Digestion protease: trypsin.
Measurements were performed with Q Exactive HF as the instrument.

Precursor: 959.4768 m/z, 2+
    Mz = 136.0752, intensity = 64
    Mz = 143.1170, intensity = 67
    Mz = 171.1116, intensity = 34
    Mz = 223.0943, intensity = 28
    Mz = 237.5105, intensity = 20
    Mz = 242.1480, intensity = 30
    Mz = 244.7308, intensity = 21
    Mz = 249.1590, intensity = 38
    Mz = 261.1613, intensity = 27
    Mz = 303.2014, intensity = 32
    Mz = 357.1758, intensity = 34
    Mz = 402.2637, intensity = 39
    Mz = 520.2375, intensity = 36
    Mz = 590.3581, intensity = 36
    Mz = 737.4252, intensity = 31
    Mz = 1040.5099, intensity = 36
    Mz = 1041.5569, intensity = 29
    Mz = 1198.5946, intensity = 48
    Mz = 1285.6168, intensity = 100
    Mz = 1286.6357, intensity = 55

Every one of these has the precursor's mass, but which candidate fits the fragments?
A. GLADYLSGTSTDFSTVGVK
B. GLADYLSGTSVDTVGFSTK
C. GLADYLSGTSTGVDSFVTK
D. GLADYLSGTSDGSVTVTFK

Answer: A
Ion types: b and y; matched: 11 for A, 7 for B, 7 for C and 7 for D.

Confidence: very strong
Ion assignments:
y3: 303.2014
y4: 402.2637
y6: 590.3581
y7: 737.4252
y10: 1040.5099
y12: 1198.5946
y13: 1285.6168
b2: 171.1116
b3: 242.1480
b4: 357.1758
b5: 520.2375
a2: 143.1170
imm Y: 136.0752